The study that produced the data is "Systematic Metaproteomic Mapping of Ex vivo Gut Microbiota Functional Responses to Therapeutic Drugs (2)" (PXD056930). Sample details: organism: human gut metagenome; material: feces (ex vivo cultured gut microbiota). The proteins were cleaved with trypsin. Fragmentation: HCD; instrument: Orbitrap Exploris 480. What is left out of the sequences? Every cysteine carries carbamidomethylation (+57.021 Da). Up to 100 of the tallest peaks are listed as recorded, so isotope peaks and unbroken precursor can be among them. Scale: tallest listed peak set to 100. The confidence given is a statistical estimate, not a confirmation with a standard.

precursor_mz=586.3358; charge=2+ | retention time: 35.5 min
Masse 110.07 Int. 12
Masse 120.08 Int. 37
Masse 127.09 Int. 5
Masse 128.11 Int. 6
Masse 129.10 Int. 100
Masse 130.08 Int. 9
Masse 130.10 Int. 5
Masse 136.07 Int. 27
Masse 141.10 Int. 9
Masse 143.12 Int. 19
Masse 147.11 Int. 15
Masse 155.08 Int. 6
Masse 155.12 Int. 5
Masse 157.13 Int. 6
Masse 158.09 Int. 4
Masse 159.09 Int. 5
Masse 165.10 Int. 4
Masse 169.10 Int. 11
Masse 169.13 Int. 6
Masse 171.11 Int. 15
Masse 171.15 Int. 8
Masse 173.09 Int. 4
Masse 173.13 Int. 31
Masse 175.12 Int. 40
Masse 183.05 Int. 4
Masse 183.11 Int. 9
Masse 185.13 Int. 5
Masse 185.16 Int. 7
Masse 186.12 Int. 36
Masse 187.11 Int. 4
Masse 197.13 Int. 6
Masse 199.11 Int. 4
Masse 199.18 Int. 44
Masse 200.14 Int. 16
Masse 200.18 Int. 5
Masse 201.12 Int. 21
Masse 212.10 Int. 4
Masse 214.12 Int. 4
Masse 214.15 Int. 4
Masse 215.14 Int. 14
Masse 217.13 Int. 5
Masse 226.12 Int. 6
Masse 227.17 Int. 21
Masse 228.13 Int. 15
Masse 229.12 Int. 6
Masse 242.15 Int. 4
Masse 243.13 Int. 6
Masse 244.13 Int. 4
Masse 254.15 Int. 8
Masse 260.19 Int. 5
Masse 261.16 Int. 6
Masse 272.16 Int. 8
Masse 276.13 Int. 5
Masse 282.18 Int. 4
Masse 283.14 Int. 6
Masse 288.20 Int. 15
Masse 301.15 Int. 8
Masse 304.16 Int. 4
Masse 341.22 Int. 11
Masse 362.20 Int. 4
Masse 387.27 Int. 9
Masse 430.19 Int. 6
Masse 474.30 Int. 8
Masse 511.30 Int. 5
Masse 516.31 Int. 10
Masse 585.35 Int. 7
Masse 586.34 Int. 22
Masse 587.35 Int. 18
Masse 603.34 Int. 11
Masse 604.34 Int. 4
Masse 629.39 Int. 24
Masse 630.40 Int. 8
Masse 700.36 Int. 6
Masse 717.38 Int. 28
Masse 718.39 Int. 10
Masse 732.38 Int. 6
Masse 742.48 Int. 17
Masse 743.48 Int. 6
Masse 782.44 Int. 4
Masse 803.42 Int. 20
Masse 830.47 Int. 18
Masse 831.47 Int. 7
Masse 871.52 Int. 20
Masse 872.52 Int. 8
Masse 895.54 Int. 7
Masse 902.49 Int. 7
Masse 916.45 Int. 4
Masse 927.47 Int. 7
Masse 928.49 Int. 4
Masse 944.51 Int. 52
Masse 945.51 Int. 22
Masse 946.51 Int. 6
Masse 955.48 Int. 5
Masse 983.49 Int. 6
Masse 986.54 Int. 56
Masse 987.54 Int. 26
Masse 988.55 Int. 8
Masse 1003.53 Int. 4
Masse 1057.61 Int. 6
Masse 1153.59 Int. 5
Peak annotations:
986.54,y8
175.12,y1
186.12,b2
987.54,y8 iso1
629.39,y5
871.52,y7
742.48,y6
169.10,b2-NH3
516.31,y4
387.27,y3
988.55,y8 iso2
630.40,y5 iso1
872.52,y7 iso1
301.15,b3
743.48,y6 iso1
430.19,b4
283.14,b3-H2O
158.09,y1-NH3
Peptide candidates:
1. GKDELLELVR (0.99)
Elemental formula: C51H90N14O17; Explained intensity: 24%; Bond coverage: 7 of 9; Residues the ladder does not order: G1-K2, L8-V9